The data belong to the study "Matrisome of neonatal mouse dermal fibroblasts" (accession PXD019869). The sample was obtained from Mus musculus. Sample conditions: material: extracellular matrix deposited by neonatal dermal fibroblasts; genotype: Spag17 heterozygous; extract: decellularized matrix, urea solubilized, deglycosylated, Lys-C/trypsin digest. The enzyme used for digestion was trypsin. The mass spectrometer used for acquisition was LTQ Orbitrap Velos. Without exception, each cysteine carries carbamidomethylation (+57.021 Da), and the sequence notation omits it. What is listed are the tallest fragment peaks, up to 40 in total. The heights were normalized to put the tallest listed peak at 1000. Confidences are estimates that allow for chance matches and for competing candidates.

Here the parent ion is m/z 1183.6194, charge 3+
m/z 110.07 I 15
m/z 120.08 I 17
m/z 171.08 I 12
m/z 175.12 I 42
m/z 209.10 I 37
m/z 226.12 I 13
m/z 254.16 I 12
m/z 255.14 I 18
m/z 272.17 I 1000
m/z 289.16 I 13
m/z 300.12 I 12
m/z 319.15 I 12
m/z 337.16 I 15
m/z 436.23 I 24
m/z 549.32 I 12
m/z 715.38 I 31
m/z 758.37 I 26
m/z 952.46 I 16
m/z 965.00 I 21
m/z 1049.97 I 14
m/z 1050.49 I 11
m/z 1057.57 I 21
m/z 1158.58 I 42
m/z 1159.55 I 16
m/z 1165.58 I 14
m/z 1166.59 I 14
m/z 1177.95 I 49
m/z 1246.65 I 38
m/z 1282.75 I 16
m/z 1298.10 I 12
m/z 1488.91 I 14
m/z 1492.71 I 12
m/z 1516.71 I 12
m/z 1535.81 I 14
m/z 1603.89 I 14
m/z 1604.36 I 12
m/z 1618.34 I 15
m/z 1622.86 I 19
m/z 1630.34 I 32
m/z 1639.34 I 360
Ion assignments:
| m/z | ion |
|---|---|
| 110.07 | H immonium |
| 175.12 | y1 |
| 209.10 | b2 |
| 254.16 | y2-H2O |
| 255.14 | y2-NH3 |
| 272.17 | y2 |
| 319.15 | b3-H2O |
| 337.16 | b3 |
| 436.23 | b4 |
| 549.32 | b5 |
| 715.38 | y6 |
| 1057.57 | y9 |
| 1177.95 | prec-NH3(3+) |
| 1246.65 | b24(2+) |
| 1630.34 | b31-H2O(2+) |
| 1639.34 | b31(2+) |
Likeliest peptide: HAQVISSSGIVSLGIGDRNIDRTDLQTITNDPR, fairly high
Modified residues: none
Chemical formula: C148H250N48O53
Calculated mass: 3547.8343 Da
Precursor mass error: +0.6 ppm
Bond coverage: 8 of 32
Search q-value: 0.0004
Protein match: Collagen alpha-3(VI) chain (Col6a3, E9PWQ3)
Position in protein: 1556-1588
Residues the ladder does not order: H1-A2, S6-D24, L25-T27, I28-D31